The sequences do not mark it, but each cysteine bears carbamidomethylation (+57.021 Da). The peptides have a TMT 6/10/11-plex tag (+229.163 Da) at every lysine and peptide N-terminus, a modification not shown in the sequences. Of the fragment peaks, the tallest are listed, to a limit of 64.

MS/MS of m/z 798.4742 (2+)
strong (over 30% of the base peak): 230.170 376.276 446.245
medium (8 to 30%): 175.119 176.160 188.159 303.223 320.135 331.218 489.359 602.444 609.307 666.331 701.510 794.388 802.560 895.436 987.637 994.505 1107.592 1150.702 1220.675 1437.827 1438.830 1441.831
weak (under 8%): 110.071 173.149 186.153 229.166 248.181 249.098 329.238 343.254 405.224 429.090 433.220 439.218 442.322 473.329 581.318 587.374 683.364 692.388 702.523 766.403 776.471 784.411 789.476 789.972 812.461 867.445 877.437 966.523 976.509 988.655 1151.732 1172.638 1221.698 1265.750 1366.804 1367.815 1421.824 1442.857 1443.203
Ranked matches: {"TDYGQTVILK": "99%"}
Elemental formula: C67[13C]8H124N14[15N]2O21
Monoisotopic mass: 1594.9336 Da
Precursor mass error: +0.2 ppm
Backbone bonds with an ion: 9 of 9
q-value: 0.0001
Organism: Rattus norvegicus
Residues the ladder does not order: none
Marked peaks:
  230.170 cleaved tag
  303.223 a1
  331.218 b1
  376.276 y1
  446.245 b2
  489.359 y2
  581.318 a3
  602.444 y3
  609.307 b3
  666.331 b4
  701.510 y4
  789.476 precursor-H2O^2+
  789.972 precursor-H2O^2+ isotope
  794.388 b5
  802.560 y5
  867.445 a6
  895.436 b6
  987.637 y7
  994.505 b7
  1107.592 b8
  1150.702 y8
  1220.675 b9

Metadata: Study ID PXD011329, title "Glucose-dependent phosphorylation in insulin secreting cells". Organism of origin: Rattus norvegicus. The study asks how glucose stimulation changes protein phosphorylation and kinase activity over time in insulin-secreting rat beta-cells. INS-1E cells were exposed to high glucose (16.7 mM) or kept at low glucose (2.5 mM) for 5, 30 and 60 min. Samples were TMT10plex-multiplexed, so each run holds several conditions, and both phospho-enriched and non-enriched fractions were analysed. Experimental condition: strain: INS-1E; material: cell lysate; medium: Krebs-Ringer bicarbonate HEPES buffer; multiplexed conditions: high glucose 16.7 mM and low glucose 2.5 mM at 5, 30 and 60 min. The protease here was trypsin. For these measurements the instrument was LTQ Orbitrap Elite.